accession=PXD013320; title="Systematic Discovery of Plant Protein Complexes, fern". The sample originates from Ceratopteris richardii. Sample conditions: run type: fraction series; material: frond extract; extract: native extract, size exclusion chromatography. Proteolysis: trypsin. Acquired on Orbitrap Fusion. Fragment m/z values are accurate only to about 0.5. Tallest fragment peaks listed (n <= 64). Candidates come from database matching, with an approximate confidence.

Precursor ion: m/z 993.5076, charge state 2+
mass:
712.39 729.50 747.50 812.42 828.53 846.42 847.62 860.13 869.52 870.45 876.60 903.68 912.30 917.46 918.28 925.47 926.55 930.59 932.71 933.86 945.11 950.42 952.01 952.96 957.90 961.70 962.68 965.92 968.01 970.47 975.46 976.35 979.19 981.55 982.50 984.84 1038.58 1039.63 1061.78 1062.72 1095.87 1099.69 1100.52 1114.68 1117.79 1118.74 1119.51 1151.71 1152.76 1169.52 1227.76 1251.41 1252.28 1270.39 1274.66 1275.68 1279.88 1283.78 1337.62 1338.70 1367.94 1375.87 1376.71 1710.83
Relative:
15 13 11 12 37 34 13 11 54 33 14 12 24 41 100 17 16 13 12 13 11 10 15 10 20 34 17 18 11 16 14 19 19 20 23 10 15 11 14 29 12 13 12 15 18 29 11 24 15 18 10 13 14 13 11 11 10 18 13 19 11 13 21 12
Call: YENELWLLNVHAIDTR (prob. 90%)
Molecular formula: C90H136N24O27
Precursor error: -0.0 ppm
Backbone bonds with an ion: 6 of 15
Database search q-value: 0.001
Fragment matches: 712.39 [y6], 925.47 [y8], 1038.58 [y9], 1151.71 [y10], 1337.62 [y11], 1274.66 [b10], 1710.83 [b14], 984.84 [parent-H2O^2], 1039.63 [y9 isotope], 1152.76 [y10 isotope]